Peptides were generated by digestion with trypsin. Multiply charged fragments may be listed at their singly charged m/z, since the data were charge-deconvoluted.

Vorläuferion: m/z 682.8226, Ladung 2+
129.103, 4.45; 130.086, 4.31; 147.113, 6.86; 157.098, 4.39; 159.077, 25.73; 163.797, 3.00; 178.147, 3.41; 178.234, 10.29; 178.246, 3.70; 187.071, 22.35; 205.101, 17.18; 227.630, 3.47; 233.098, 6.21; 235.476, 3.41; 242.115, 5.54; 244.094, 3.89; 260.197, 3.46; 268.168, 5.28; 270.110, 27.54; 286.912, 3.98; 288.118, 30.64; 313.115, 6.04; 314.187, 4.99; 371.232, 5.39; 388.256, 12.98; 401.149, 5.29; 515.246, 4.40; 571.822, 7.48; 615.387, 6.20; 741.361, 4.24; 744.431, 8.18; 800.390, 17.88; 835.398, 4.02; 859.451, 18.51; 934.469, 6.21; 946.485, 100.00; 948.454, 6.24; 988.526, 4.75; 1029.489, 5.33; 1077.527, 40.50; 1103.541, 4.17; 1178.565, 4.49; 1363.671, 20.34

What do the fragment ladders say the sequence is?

Neutral precursor mass: 1363.631 Da, from m/z 682.8226 at charge 2+.

y ions in order from the C-terminus, measured from water plus a proton (19.018):
y1 147.113: +128.095 = K
y2 260.197: +113.084 = L/I
y3 388.256: +128.059 = Q
y5 615.387: +227.131 = perhaps A + R, or L/I + N, or Q + V (order unknown)
y6 744.431: +129.044 = E
y7 859.451: +115.020 = D
y8 946.485: +87.034 = S
y9 1077.527: +131.042 = M
y10 1178.565: +101.038 = T
Difference between MH+ and the last y ion: 186.07 = perhaps W, or A + D, or E + G (order unknown)

b ladder (N-terminus first), start = proton (1.007):
b ion 187.071: +186.064 = perhaps W, or A + D, or E + G (order unknown)
b ion 288.118: +101.047 = T

So far the sequence reads [gap 186.064]TMSDE[gap 227.131]QLK, with masses in place of the unread parts. L stands for leucine or isoleucine, which have the same mass.

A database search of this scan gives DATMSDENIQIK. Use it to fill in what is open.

186.064 Da is DA, whose residues add up to 186.064.
227.131 Da is NI, whose residues add up to 227.127.
Its calculated mass is 1363.629 Da, and the precursor gives 1363.631.

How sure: very high
Peak annotations: y1-H2O at 129.103, y1-NH3 at 130.086, y1 at 147.113, a2 at 159.077, b2 at 187.071, internal-TM-CO at 205.101, internal-TM at 233.098, internal-EN at 244.094, y2 at 260.197, b3-H2O at 270.110, b3 at 288.118, y3-NH3 at 371.232, y3 at 388.256, b4-H2O at 401.149, y5 at 615.387, y6 at 744.431, y7 at 859.451, y8 at 946.485, y9 at 1077.527, y10 at 1178.565